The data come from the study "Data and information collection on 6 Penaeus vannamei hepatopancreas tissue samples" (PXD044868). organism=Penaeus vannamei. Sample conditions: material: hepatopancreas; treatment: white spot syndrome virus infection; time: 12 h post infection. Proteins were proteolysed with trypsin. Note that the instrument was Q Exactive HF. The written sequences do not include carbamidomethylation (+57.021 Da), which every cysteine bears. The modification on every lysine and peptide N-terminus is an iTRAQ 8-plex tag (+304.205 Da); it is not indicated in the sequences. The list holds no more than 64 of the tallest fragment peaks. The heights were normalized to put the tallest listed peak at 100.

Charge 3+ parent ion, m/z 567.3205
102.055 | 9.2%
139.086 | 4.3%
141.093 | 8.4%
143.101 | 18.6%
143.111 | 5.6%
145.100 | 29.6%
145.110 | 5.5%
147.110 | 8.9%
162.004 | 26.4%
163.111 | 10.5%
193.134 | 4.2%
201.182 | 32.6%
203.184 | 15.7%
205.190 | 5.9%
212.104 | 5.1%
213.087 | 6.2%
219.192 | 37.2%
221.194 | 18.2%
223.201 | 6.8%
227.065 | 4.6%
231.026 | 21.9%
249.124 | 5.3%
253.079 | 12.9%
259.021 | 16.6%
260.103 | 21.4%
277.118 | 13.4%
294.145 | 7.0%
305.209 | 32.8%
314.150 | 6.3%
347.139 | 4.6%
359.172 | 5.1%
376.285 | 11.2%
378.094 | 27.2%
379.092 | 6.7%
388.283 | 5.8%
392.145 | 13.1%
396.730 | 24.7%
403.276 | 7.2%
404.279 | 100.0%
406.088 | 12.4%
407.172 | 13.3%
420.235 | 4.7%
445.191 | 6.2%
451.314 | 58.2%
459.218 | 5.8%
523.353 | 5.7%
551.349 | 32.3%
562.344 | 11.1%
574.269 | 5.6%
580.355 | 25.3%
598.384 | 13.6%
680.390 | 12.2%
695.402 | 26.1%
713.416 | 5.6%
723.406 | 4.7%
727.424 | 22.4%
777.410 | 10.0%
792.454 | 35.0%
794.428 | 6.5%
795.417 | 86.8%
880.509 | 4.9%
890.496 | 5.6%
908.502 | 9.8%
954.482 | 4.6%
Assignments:
mz,ion
451.314,y1
598.384,y2
695.402,y3
792.454,y4
396.730,y4++
404.279,b1
551.349,b2
680.390,b3
795.417,b4
908.502,b5
777.410,b4-H2O
890.496,b5-H2O
376.285,a1
523.353,a2
880.509,a5
249.124,int FE-CO
277.118,int FE
392.145,int FED
102.055,E immonium
305.209,tag ion
Candidate: VFEDLPN[Ammonia-loss]FK, 0.75
Neutral mass: 1698.940 Da